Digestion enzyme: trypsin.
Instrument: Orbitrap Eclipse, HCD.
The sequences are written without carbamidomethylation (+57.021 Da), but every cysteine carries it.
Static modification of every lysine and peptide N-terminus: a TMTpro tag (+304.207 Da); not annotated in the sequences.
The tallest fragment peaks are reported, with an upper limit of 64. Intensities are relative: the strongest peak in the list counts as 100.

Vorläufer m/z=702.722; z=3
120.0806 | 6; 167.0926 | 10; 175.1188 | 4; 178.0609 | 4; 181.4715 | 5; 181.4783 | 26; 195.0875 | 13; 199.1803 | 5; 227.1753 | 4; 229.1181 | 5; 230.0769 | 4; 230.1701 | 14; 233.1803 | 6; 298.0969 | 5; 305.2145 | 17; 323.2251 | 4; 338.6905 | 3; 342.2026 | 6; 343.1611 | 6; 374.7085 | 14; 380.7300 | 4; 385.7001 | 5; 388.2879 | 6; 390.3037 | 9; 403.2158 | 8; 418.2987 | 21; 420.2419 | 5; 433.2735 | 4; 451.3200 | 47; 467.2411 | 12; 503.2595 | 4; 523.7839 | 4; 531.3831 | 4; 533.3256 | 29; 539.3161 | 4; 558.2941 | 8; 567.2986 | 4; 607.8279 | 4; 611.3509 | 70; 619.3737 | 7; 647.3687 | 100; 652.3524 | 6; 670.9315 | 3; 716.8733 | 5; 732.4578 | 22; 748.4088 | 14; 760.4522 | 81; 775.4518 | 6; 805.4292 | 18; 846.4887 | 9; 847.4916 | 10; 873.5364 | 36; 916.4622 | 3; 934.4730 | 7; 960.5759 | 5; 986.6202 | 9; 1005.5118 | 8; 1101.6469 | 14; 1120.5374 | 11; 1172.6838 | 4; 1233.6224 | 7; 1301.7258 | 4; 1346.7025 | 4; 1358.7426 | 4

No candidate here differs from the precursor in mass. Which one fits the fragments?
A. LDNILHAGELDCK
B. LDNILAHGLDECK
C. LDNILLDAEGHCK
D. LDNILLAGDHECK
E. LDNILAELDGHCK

Answer: C
Matched fragment ions of the b and y series: 11 for A, 10 for B, 22 for C, 12 for D and 15 for E.

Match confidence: near certain
What each peak is:
451.3200,y1
611.3509,y2
748.4088,y3
374.7085,y3++
805.4292,y4
403.2158,y4++
934.4730,y5
1005.5118,y6
503.2595,y6++
1120.5374,y7
1233.6224,y8
1346.7025,y9
418.2987,b1
533.3256,b2
647.3687,b3
760.4522,b4
873.5364,b5
986.6202,b6
1101.6469,b7
1172.6838,b8
1301.7258,b9
1358.7426,b10
916.4622,y5-H2O
390.3037,a1
619.3737,a3
732.4578,a4
167.0926,internal GH-CO
195.0875,internal GH
199.1803,internal IL-CO
227.1753,internal IL
229.1181,internal LD
230.0769,internal DN
298.0969,internal HC
342.2026,internal LLD
343.1611,internal DNI
305.2145,cleaved tag